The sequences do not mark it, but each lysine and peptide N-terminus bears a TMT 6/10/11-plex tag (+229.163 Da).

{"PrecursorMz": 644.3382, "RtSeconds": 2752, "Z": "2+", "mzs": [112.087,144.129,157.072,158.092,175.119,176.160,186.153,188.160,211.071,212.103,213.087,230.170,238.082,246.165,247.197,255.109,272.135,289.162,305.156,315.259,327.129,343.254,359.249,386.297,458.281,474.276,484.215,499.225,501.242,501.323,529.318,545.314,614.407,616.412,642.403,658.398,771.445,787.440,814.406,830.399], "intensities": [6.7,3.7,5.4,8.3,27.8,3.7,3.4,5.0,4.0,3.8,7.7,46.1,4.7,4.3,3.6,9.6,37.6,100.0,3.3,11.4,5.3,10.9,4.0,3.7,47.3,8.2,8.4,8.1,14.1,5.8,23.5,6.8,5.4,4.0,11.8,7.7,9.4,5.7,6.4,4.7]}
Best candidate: not identified
Neutral mass: 1286.662 Da

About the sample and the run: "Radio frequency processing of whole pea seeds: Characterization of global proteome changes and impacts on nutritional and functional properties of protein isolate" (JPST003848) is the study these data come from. Derived from Lathyrus oleraceus subsp. oleraceus. Sample conditions: material: seed protein isolate. The digesting enzyme was trypsin. Fragmentation by HCD; spectra measured on Q Exactive.